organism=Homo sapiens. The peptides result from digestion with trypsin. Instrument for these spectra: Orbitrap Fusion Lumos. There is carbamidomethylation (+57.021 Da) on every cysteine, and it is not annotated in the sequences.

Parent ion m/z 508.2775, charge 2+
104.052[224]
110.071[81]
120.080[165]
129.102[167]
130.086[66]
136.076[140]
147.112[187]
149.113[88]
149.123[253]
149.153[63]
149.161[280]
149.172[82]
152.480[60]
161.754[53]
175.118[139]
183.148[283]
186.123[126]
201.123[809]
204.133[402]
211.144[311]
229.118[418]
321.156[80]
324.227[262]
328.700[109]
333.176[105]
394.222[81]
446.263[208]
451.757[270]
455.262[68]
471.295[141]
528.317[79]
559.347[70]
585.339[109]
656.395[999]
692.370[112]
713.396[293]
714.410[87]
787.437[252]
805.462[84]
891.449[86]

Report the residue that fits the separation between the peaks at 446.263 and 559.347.
They sit 113.084 apart, and that matches leucine or isoleucine (L/I) (residue mass 113.084).

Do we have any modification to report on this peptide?
No modifications to list.

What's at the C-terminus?
Lysine, K.

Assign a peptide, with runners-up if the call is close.
DLMPLLEGK [99%]

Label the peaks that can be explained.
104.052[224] immonium M
110.071[81] unknown
120.080[165] unknown
129.102[167] y1-H2O
130.086[66] y1-NH3
136.076[140] unknown
147.112[187] y1
149.113[88] unknown
149.123[253] unknown
149.153[63] unknown
149.161[280] unknown
149.172[82] unknown
152.480[60] unknown
161.754[53] unknown
175.118[139] unknown
183.148[283] internal PL-CO
186.123[126] y2-H2O
201.123[809] a2
204.133[402] y2
211.144[311] internal PL
229.118[418] b2
321.156[80] unknown
324.227[262] internal PLL
328.700[109] y6^2
333.176[105] y3
394.222[81] y7^2
446.263[208] y4
451.757[270] unknown
455.262[68] unknown
471.295[141] unknown
528.317[79] unknown
559.347[70] y5
585.339[109] unknown
656.395[999] y6
692.370[112] unknown
713.396[293] unknown
714.410[87] unknown
787.437[252] y7
805.462[84] unknown
891.449[86] unknown

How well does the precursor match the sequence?
Theory gives m/z 508.2783; the error is then -1.5 ppm.

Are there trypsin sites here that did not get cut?
None.

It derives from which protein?
Steryl-sulfatase (STS, P08842), residues 425 to 433.

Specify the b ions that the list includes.
b2.